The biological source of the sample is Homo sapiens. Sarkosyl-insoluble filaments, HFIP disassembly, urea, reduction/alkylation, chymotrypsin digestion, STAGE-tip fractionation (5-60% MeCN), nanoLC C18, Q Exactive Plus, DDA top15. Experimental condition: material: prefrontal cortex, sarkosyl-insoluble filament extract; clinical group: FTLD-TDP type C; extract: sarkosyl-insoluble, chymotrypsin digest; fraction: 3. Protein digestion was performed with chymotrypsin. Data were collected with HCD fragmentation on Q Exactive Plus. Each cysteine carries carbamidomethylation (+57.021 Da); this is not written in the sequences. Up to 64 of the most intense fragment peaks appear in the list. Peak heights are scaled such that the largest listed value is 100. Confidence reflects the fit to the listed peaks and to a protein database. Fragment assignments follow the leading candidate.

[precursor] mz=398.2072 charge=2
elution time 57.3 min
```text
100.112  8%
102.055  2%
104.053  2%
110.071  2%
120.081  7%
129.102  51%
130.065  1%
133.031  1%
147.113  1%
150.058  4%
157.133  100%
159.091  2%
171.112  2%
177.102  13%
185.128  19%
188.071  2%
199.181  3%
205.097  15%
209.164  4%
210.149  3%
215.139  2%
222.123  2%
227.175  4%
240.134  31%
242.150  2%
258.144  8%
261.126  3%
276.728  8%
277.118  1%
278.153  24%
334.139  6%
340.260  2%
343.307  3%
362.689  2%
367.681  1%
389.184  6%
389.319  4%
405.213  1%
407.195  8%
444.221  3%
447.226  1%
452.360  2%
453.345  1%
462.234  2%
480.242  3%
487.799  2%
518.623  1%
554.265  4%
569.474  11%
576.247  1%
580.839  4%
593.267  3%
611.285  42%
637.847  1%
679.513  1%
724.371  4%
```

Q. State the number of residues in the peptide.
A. Residues: 7.

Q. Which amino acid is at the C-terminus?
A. The residue is methionine (M).

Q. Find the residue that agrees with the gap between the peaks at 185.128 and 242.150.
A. The residue mass of glycine (G) is 57.021, which matches the gap of 57.022.

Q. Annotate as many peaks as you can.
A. 157.133 a2, 611.285 y5, 240.134 int EK-H2O, 278.153 y2, 185.128 b2, 205.097 int GF, 177.102 int GF-CO, 258.144 int EK, 407.195 y3, 120.081 immonium F, 334.139 int GFE, 389.184 y3-H2O, 554.265 y4, 724.371 y6, 150.058 y1, 261.126 y2-NH3, 171.112 int LG, 102.055 immonium E, 242.150 b3, 104.053 immonium M, 462.234 int GFEK, 362.689 y6²⁺, 405.213 int FEK, 277.118 int FE, 447.226 int LGFE

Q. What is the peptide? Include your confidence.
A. ALGFEKM (confidence 99%)

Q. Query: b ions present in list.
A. b2 and b3.

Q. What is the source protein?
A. Sterol carrier protein 2 (SCP2, P22307), residues 118 to 124.

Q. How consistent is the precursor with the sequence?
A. Theoretical m/z = 398.2071, thus error = +0.2 ppm.

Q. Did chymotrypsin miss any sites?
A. 2 left uncut: after L2 and F4.